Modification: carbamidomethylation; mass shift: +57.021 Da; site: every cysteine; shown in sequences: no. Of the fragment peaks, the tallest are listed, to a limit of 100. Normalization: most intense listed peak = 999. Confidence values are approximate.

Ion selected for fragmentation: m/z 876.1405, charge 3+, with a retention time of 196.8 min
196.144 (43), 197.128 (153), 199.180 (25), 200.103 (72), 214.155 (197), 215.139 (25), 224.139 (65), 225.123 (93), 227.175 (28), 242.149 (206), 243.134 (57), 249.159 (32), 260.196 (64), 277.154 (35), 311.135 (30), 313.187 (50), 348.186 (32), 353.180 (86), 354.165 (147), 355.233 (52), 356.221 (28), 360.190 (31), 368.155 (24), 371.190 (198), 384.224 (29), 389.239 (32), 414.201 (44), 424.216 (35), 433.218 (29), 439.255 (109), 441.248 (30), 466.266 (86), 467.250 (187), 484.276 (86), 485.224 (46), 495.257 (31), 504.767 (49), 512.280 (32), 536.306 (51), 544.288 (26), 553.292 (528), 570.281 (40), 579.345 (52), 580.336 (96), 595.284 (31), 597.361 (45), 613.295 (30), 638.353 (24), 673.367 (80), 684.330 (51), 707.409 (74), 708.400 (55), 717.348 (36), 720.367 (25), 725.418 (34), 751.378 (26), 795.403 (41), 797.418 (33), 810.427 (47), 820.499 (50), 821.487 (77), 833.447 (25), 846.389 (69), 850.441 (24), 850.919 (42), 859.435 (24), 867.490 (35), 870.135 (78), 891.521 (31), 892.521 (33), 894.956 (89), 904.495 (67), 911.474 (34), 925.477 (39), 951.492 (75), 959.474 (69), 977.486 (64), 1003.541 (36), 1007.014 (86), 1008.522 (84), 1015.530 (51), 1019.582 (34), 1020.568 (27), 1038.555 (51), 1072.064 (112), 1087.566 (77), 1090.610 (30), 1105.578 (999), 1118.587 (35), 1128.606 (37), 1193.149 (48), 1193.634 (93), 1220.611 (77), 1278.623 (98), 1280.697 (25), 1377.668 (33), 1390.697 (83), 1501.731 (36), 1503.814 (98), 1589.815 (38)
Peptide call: QLEILQLAQAQGLDPPTHHFELK
Confidence: firm, 99%
Chemical formula: C119H188N32O35 | Monoisotopic mass: 2625.3915 Da | Share of listed intensity explained: 78% | Protein match: Coiled-coil and C2 domain-containing protein 1B (CC2D1B, Q5T0F9) | Protein positions: 663-685 | Precursor neutral mass: 2625.400 Da | Stretches of unproven order: A10-Q11, G12-L13, L22-K23
Matched peaks: 199.180 [int. IL-CO] | 200.103 [int. AQ] | 214.155 [a2] | 215.139 [int. LE-CO] | 224.139 [b2-H2O] | 225.123 [b2-NH3] | 227.175 [int. IL] | 242.149 [b2] | 243.134 [int. LE] | 260.196 [y2] | 313.187 [int. QLA] | 353.180 [b3-H2O] | 354.165 [b3-NH3] | 355.233 [int. ILQ] | 371.190 [b3] | 384.224 [int. LAQA] | 389.239 [y3] | 414.201 [int. QGLD] | 433.218 [int. PPTH] | 441.248 [int. QLAQ] | 466.266 [b4-H2O] | 467.250 [b4-NH3] | 484.276 [b4] | 504.767 [y8++] | 536.306 [y4] | 544.288 [y9-H2O++] | 553.292 [y9++] | 570.281 [int. PPTHH] | 579.345 [b5-H2O] | 580.336 [b5-NH3] | 597.361 [b5] | 673.367 [y5] | 707.409 [b6-H2O] | 708.400 [b6-NH3] | 717.348 [int. PPTHHF] | 725.418 [b6] | 751.378 [y13-NH3++] | 795.403 [y14++] | 810.427 [y6] | 820.499 [b7-H2O] | 821.487 [b7-NH3] | 833.447 [y22+++] | 850.441 [y15-H2O++] | 850.919 [y15-NH3++] | 859.435 [y15++] | 870.135 [precursor-H2O+++] | 891.521 [b8-H2O] | 892.521 [b8-NH3] | 894.956 [y16++] | 911.474 [y7] | 951.492 [y17++] | 1007.014 [y18-NH3++] | 1008.522 [y8] | 1015.530 [y18++] | 1019.582 [b9-H2O] | 1020.568 [b9-NH3] | 1072.064 [y19++] | 1087.566 [y9-H2O] | 1090.610 [b10-H2O] | 1105.578 [y9] | 1128.606 [y20++] | 1220.611 [y10] | 1390.697 [y12] | 1501.731 [y13-NH3] | 1503.814 [b14-H2O] | 1589.815 [y14]

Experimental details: The sample derives from Homo sapiens. Sample conditions: strain: LoVo. Protease for the digest: trypsin. Fragmentation used: HCD.